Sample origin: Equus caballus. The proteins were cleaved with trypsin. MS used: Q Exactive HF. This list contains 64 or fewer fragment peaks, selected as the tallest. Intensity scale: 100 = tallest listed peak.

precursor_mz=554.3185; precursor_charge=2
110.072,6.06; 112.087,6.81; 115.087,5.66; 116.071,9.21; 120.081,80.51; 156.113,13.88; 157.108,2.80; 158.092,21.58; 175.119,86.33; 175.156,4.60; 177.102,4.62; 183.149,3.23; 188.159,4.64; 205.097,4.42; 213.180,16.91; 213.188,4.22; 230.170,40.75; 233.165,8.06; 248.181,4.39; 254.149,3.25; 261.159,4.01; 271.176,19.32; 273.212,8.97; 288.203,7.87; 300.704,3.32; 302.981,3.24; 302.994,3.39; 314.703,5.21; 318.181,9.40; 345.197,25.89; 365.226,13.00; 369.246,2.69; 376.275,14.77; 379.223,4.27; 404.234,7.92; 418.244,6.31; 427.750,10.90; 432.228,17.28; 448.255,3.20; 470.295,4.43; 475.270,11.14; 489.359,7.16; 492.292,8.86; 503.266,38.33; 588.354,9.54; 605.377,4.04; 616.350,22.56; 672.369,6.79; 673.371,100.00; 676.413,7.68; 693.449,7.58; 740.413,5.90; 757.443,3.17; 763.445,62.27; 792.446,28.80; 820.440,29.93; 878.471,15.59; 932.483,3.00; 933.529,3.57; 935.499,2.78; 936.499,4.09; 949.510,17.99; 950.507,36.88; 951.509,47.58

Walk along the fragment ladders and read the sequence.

Precursor record: m/z 554.3185 | charge 2+ | neutral mass 1106.622 Da.

y series, C-terminal residue first, counted from water plus a proton (19.018):
y1 175.119: +156.101 = R
y2 288.203: +113.084 = L/I
y4 492.292: +204.089 = a gap, perhaps F + G
y5 605.377: +113.085 = L/I
y6 676.413: +71.036 = A
y7 763.445: +87.032 = S
Taking the last y ion from MH+ leaves 344.18 = D with the terminal +229.16

Reading from the N-terminal end, the b series starts at a proton (1.007):
b1 345.197: +344.190 = D with the terminal +229.16
b2 432.228: +87.031 = S
b3 503.266: +71.038 = A
b4 616.350: +113.084 = L/I
b5 673.371: +57.021 = G
b6 820.440: +147.069 = F
b7 933.529: +113.089 = L/I
MH+ - H2O - last b ion: 156.09 = R

The spectrum matches [TMT6plex]-DSALGFLR, whose calculated mass is 1106.629 Da. These steps cannot tell L from I.

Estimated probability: 99%
Fragment ions:
  112.09 imm. R-NH3
  120.08 imm. F
  157.11 y1-H2O+
  158.09 y1-NH3+
  175.12 y1+
  177.10 int. GF-CO
  205.10 int. GF
  230.17 cleaved tag
  233.17 int. FL-CO
  261.16 int. FL
  271.18 y2-NH3+
  288.20 y2+
  318.18 int. LGF
  345.20 b1+
  404.23 a2+
  418.24 y3-NH3+
  432.23 b2+
  475.27 a3+
  492.29 y4+
  503.27 b3+
  588.35 y5-NH3+
  605.38 y5+
  616.35 b4+
  673.37 b5+
  676.41 y6+
  763.45 y7+
  792.45 a6+
  820.44 b6+
  933.53 b7+